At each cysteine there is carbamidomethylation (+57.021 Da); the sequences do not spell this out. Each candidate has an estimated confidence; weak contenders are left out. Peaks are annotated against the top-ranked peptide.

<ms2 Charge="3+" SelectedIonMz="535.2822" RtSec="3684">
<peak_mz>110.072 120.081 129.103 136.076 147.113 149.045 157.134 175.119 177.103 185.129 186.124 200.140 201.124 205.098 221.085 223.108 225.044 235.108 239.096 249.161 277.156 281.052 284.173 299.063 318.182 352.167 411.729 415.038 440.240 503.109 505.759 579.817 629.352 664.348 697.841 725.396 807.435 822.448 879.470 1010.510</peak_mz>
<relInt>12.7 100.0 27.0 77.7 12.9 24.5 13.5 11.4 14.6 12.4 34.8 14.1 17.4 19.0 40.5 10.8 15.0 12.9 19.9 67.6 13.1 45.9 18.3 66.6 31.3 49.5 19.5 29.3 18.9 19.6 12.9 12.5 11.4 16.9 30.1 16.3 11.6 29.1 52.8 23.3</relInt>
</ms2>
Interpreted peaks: 110.072 [imm. H], 120.081 [imm. F], 129.103 [y1-18], 136.076 [imm. Y], 147.113 [y1], 177.103 [internal-GF-28], 205.098 [internal-GF], 249.161 [a2], 277.156 [b2], 284.173 [y2], 318.182 [internal-GFL], 411.729 [y8^2+], 440.240 [y9^2+], 505.759 [y10^2+], 664.348 [y13^2+], 725.396 [y7], 822.448 [y8], 879.470 [y9], 1010.510 [y10]
Suggested sequence: LYGFLMGPGGLVDHK (0.99)
Chemical formula: C75H114N18O19S
Calculated monoisotopic mass: 1602.8228 Da
Precursor mass error: +1.2 ppm
Matched intensity: 54%
Bonds covered: 7 of 14
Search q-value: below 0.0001

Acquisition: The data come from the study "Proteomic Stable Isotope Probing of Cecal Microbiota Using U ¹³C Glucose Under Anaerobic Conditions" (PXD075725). The sample: organism: mouse cecal microbiota; treatment: 100% U-13C glucose labelling; medium: deoxygenated M9 medium with 0.3 g/L sodium thioglycolate; setting: anaerobic incubation. Digestion: trypsin. Setup: Orbitrap Fusion Lumos, HCD.